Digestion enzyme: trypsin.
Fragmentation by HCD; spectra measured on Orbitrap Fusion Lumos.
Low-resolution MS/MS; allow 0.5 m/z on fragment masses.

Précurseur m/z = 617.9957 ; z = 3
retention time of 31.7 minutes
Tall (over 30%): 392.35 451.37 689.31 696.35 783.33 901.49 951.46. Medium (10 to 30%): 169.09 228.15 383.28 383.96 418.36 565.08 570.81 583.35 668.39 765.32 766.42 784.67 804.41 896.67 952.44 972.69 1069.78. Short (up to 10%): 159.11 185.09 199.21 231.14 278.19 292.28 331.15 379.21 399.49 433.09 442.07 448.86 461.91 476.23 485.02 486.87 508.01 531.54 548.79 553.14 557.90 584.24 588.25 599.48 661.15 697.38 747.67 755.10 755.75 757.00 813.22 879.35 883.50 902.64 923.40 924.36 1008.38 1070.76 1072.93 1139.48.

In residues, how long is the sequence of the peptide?
18 residues in total.

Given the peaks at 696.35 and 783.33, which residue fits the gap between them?
Gap: 86.98 | Match: serine (S) | Residue mass: 87.03

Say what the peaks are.
331.15 y3 +PSK
418.36 y4 +S
588.25 y6 +GL
689.31 y7 +T
804.41 y8 +D
901.49 y9 +P
451.37 y9++
972.69 y10 +A
486.87 y10++
1069.78 y11 +P
399.49 b3 +REL
583.35 b5 +PS
292.28 b5++
696.35 b6 +L
783.33 b7 +S
392.35 b7++
951.46 b9 +PA
476.23 b9++
883.50 y9-H2O
765.32 b7-H2O
766.42 b7-NH3
668.39 a6
584.24 b5 13C
697.38 b6 13C
902.64 y9 13C
952.44 b9 13C
1070.76 y11 13C

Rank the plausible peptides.
RELPSLSPAPDTGLSPSK
How sure: near certain

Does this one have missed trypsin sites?
1, located after R1.